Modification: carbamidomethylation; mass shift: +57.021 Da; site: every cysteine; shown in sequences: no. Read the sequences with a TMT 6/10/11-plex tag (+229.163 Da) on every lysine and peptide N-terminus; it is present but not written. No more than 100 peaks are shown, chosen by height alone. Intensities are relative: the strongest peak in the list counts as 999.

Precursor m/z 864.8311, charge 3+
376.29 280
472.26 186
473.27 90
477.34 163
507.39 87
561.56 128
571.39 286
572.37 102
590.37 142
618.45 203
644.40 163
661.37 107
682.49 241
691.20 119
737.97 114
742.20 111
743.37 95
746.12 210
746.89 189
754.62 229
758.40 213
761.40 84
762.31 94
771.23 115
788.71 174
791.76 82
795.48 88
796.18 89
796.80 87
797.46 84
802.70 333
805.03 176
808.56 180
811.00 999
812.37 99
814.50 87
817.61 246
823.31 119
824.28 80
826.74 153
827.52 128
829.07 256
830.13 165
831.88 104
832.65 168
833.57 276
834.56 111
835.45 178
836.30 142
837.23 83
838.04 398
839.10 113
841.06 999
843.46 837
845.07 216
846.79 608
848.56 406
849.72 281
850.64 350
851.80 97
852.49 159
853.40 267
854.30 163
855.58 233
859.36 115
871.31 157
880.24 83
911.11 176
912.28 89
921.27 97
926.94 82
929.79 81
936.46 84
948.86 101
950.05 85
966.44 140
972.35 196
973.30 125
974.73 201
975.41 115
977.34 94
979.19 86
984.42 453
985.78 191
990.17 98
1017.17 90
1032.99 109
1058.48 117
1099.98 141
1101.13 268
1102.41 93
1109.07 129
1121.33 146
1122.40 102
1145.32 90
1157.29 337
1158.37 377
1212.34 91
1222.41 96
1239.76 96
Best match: LVSN[+0.9840]NILHNQQELPTALTK
Reliability: 60%
Other candidates: LVSNN[+0.9840]ILHNQQELPTALTK - 35%
Same sequence; the site is what is uncertain.
Species: Homo sapiens
Observed mass: 2591.471 Da
Peak labels for the leading candidate: 376.29 -> y1 +K; 477.34 -> y2 +T; 590.37 -> y3 +L; 661.37 -> y4 +A; 762.31 -> y5 +T; 805.03 -> y12^2+; 758.40 -> b5; 984.42 -> b7 +IL; 561.56 -> b8^2+ +H; 618.45 -> b9^2+ +N; 682.49 -> b10^2+ +Q; 811.00 -> b12^2+ +QE; 1109.07 -> b18^2+

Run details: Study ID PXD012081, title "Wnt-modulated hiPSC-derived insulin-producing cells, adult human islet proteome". The sample under study is from Homo sapiens. Enzyme: trypsin. Instrument = Orbitrap Fusion; fragmentation = CID. MS2 resolution: low (0.5 m/z tolerance).